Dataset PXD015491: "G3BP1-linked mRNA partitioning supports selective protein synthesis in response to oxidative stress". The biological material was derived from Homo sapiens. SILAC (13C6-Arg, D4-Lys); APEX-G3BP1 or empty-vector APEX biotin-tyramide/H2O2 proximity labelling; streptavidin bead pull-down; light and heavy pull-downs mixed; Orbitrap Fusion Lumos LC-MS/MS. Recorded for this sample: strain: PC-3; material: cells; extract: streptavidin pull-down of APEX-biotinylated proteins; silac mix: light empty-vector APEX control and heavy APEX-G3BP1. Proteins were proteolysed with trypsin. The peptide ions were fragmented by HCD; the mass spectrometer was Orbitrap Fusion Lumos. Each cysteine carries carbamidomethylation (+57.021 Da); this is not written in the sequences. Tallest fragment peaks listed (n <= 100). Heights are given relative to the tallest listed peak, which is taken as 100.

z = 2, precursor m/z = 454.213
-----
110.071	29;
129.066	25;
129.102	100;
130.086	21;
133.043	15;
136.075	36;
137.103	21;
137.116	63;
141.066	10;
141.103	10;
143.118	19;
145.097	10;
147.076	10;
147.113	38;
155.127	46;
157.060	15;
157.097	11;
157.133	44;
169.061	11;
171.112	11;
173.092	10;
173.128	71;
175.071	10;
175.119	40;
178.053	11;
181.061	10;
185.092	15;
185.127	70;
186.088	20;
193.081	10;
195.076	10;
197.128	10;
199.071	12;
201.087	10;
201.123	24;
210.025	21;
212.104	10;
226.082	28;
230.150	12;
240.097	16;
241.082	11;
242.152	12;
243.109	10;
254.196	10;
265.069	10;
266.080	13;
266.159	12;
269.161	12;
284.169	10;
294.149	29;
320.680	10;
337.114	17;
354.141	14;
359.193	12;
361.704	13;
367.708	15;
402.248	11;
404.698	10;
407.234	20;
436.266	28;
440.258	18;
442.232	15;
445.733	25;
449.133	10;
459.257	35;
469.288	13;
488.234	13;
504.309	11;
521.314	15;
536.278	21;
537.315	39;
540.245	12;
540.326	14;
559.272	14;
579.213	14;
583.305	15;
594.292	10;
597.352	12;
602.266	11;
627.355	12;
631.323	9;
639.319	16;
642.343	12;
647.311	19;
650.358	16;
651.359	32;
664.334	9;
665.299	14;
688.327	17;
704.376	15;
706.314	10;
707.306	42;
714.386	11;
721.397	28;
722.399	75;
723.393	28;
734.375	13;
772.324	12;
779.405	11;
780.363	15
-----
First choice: ENQELM(+15.99)K (fairly high)
Modifications: oxidation on M6 | Elemental formula: C36H62N10O15S | Source protein: Nestin (NES, P48681) | Organism: Homo sapiens | Residues the ladder does not order: E1-N2
Peak identities:
* 129.102 = y1-H2O
* 147.113 = y1
* 294.149 = y2
* 226.082 = b2-H2O
* 130.086 = y1-NH3
* 536.278 = y4
* 407.234 = y3
* 647.311 = y5-NH3
* 354.141 = b3-H2O
* 230.150 = y2-CH4SO
* 664.334 = y5